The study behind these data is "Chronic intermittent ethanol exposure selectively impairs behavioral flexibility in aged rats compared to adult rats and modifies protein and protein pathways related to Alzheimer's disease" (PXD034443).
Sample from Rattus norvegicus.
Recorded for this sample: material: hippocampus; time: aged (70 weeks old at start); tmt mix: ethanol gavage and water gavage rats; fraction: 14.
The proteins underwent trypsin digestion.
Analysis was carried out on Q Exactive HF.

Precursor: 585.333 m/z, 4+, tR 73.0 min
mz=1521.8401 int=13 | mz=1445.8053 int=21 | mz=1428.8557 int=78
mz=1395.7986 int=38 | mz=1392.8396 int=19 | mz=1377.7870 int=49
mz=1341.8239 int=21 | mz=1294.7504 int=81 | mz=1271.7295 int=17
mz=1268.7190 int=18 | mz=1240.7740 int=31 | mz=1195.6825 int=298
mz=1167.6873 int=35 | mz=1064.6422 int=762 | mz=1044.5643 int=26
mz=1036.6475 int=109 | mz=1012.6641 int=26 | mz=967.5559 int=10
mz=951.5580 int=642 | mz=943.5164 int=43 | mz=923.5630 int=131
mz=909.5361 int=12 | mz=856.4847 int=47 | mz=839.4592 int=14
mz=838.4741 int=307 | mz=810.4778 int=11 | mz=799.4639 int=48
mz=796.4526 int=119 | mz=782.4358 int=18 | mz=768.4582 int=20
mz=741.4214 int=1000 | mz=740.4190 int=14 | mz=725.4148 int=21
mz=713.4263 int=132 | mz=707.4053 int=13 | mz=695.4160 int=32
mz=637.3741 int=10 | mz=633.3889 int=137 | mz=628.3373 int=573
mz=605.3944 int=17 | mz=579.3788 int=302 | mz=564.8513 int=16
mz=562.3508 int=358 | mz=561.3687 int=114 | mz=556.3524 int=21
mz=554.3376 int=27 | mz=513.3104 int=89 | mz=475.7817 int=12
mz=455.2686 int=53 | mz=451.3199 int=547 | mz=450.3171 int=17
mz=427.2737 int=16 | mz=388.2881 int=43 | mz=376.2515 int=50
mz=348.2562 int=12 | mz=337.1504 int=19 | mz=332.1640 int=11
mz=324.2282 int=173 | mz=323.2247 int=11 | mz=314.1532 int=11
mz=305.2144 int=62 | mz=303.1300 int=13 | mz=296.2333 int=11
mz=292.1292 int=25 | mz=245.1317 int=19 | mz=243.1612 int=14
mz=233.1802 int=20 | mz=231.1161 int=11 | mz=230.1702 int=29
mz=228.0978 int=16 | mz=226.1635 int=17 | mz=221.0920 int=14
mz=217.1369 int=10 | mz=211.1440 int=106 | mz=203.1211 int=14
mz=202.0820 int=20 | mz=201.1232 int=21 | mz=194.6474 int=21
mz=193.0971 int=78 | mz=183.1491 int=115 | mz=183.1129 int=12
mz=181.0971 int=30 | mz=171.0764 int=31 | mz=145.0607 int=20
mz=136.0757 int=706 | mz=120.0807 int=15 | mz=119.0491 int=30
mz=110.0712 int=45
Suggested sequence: (tmtpro)-AHDIPILMVTSGGYQK(tmtpro)
Probability: 99%
Other candidates: -
Modified residues: a TMTpro tag on the N-terminus and a TMTpro tag on K16 | Molecular formula: C93[13C]14H174N22[15N]4O29S | Calculated monoisotopic mass: 2337.3012 Da | Intensity explained: 88% | Cleavages seen: 14 of 15 | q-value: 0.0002 | Protein: Histone deacetylase 11 (Hdac11, A0ABK0KYX2) | Taxon: Rattus norvegicus | Precursor neutral mass: 2337.303 Da | Order taken from the database: G13-Y14
Fragment assignments: 451.3199 = y1, 226.1635 = y1 2+, 579.3788 = y2, 799.4639 = y4, 856.4847 = y5, 943.5164 = y6, 1044.5643 = y7, 376.2515 = b1, 513.3104 = b2, 628.3373 = b3, 741.4214 = b4, 838.4741 = b5, 951.5580 = b6, 1064.6422 = b7, 1195.6825 = b8, 1294.7504 = b9, 1395.7986 = b10, 561.3687 = y2-H2O, 562.3508 = y2-NH3, 725.4148 = y3-NH3, 782.4358 = y4-NH3, 839.4592 = y5-NH3, 1377.7870 = b10-H2O, 1521.8401 = b12-H2O, 348.2562 = a1, 713.4263 = a4, 810.4778 = a5, 923.5630 = a6, 1036.6475 = a7, 1167.6873 = a8, 145.0607 = int(SG), 183.1129 = int(VT-H2O), 183.1491 = int(IP-CO), 193.0971 = int(GY-CO), 201.1232 = int(VT), 202.0820 = int(SGG), 203.1211 = int(MV-CO), 211.1440 = int(IP), 217.1369 = int(LM-CO), 221.0920 = int(GY), 231.1161 = int(MV), 245.1317 = int(LM), 292.1292 = int(YQ), 303.1300 = int(TSGG), 314.1532 = int(MVT-H2O), 324.2282 = int(IPI), 332.1640 = int(MVT), 455.2686 = int(PILM), 554.3376 = int(PILMV), 110.0712 = H immonium, 136.0757 = Y immonium, 305.2144 = cleaved tag